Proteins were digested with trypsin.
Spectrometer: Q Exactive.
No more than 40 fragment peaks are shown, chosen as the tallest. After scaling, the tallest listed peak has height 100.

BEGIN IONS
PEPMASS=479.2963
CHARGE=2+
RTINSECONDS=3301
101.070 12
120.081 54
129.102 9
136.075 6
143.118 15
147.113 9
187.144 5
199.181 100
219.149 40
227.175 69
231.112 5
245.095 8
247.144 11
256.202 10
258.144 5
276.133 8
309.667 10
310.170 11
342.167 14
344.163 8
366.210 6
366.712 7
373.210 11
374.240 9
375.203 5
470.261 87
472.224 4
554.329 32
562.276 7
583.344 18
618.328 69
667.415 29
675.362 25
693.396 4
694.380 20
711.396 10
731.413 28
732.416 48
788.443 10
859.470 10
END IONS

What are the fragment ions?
[(147.113, "y1 +K"), (374.240, "y3 +VQ"), (618.328, "y5 +PM(+15.99)"), (309.667, "y5 2+"), (731.413, "y6 +L"), (366.210, "y6 2+"), (227.175, "b2 +LI"), (129.102, "y1-H2O"), (258.144, "y2-NH3"), (554.329, "y5-CH4SO"), (667.415, "y6-CH4SO"), (199.181, "a2"), (344.163, "internal-PM(+15.99)V"), (472.224, "internal-PM(+15.99)VQ"), (101.070, "imm Q")]

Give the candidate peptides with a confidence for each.
1) LILPM(+15.99)VQK, high, 90%
Likely co-fragmented peptide: VFQLPPEK, 2+, precursor 479.27. Ions: b2 247.144, y3 373.210, b3 375.203, y4 470.261, y5 583.344